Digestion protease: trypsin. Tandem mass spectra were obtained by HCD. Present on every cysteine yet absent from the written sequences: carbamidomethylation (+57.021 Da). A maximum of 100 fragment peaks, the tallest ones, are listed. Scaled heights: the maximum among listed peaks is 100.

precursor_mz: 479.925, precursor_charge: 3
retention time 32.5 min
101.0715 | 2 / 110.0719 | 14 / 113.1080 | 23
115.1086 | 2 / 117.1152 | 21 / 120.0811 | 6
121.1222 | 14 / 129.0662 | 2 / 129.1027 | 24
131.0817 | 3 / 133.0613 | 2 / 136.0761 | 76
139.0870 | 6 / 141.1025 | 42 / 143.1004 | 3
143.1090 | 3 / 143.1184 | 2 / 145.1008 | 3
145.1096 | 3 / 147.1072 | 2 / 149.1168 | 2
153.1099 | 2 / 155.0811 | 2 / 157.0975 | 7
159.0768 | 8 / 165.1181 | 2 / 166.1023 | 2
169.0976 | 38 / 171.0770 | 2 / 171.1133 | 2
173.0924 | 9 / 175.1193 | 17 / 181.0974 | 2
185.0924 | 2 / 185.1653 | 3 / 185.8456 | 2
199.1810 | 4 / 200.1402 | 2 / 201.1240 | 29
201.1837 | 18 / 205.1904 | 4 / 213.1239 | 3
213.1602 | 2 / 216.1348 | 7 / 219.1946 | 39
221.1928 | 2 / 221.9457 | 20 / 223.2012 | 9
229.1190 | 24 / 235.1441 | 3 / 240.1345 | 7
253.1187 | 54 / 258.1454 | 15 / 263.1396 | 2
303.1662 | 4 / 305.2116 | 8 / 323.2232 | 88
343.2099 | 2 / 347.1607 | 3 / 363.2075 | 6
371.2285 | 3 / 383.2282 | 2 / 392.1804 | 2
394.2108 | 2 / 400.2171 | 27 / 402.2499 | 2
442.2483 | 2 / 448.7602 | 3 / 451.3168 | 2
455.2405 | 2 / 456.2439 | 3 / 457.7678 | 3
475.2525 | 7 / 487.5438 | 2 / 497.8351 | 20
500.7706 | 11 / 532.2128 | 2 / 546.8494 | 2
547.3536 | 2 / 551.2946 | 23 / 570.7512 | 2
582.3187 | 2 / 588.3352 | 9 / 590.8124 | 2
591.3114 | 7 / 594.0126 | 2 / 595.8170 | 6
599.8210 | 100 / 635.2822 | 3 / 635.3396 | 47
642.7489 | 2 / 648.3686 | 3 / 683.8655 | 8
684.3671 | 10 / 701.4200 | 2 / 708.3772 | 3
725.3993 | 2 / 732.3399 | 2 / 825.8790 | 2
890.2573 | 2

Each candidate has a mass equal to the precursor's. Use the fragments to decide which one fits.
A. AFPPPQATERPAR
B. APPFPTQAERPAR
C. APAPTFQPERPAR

APAPTFQPERPAR, choice C.

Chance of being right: 99%
Explained peaks:
Imm-Q 101.0715
Imm-F 120.0811
a2 141.1025
b2 169.0976
y1 175.1193
b3 240.1345
y3 343.2099
y6^2 363.2075
y10^3 400.2171
y12^3 456.2439
y8^2 500.7706
y9^2 551.2946
y10-H2O^2 590.8124
y10-NH3^2 591.3114
y10^2 599.8210
y11^2 635.3396
y12^2 683.8655
y12^2 iso1 684.3671
y6-NH3 708.3772
y6 725.3993